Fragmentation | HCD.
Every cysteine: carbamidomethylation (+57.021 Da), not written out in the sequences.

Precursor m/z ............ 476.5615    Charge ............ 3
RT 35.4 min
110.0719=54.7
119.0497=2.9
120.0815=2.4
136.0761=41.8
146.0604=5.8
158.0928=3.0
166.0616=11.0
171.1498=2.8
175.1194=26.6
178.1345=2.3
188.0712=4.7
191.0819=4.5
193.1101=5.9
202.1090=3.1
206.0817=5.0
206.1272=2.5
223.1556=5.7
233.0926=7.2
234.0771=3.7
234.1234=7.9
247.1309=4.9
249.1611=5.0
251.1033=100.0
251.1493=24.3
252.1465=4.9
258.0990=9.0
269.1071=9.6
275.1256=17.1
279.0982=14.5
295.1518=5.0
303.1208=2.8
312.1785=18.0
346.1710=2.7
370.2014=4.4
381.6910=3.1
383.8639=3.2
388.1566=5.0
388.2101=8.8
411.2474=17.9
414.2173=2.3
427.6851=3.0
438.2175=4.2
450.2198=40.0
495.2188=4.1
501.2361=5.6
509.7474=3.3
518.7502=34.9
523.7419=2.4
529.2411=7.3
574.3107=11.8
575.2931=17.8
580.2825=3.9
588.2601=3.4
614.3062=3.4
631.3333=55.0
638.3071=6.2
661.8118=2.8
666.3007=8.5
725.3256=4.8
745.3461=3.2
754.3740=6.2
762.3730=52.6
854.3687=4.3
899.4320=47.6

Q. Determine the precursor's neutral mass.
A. Result 1426.663 Da; calc: (m/z − 1.00728) × 3.

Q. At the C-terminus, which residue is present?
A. R, arginine.

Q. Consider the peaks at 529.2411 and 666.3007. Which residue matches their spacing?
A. The residue matching the gap of 137.0596 is histidine (H), residue mass 137.0589.

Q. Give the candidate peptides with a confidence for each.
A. DYIHHMGYVHR [0.99]

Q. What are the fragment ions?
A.
* 175.1194 = y1
* 312.1785 = y2
* 411.2474 = y3
* 206.1272 = y3 2+
* 574.3107 = y4
* 631.3333 = y5
* 762.3730 = y6
* 381.6910 = y6 2+
* 899.4320 = y7
* 450.2198 = y7 2+
* 518.7502 = y8 2+
* 346.1710 = y8 3+
* 575.2931 = y9 2+
* 383.8639 = y9 3+
* 438.2175 = y10 3+
* 279.0982 = b2
* 529.2411 = b4
* 666.3007 = b5
* 854.3687 = b7
* 427.6851 = b7 2+
* 158.0928 = y1-NH3
* 295.1518 = y2-NH3
* 614.3062 = y5-NH3
* 745.3461 = y6-NH3
* 251.1033 = a2
* 638.3071 = a5
* 223.1556 = IH-CO internal
* 247.1309 = HH-CO internal
* 251.1493 = IH internal
* 269.1071 = HM internal
* 275.1256 = HH internal
* 388.2101 = IHH internal
* 414.2173 = YIH internal
* 110.0719 = Imm-H
* 136.0761 = Imm-Y